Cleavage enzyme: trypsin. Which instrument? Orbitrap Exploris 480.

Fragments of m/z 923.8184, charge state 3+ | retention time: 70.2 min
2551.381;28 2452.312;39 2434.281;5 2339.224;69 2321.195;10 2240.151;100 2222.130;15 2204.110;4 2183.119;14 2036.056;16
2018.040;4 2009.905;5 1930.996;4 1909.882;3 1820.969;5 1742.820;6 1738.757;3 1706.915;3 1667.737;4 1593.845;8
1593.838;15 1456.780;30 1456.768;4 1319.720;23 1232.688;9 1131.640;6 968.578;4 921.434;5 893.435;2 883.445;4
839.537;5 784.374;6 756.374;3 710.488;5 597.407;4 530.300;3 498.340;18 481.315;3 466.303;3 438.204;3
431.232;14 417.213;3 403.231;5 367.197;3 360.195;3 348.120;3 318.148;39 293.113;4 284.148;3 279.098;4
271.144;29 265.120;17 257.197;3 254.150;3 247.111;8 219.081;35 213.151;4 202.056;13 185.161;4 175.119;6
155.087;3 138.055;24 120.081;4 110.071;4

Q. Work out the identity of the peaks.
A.
110.07,imm H
120.08,imm F
175.12,y1
219.08,b2
247.11,internal M(+15.99)V
254.15,b3-CH4SO
265.12,internal TY
293.11,internal YE
318.15,b3
360.20,internal M(+15.99)VL
431.23,b4
466.30,b5-CH4SO
481.32,y4-NH3
498.34,y4
530.30,b5
597.41,y5
710.49,y6
839.54,y7
968.58,y8
1131.64,y9
1232.69,y10
1319.72,y11
1456.78,y12
1593.84,y13
1706.92,y14
1820.97,y15
2018.04,y17-H2O
2036.06,y17
2183.12,y18
2222.13,y19-H2O
2240.15,y19
2321.20,y20-H2O
2339.22,y20
2434.28,y21-H2O
2452.31,y21
2551.38,y22

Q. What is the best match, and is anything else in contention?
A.
* AM(+15.99)VLVGFSQNLHHSTYEELVPLIR (high)

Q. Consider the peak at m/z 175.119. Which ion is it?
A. The peak at m/z 175.119 belongs to y1, i.e. the last residue (R), charge 1+.

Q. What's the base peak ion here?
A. m/z 2240.151 represents y19, namely the last 19 residues (GFSQNLHHSTYEELVPLIR), charge 1+.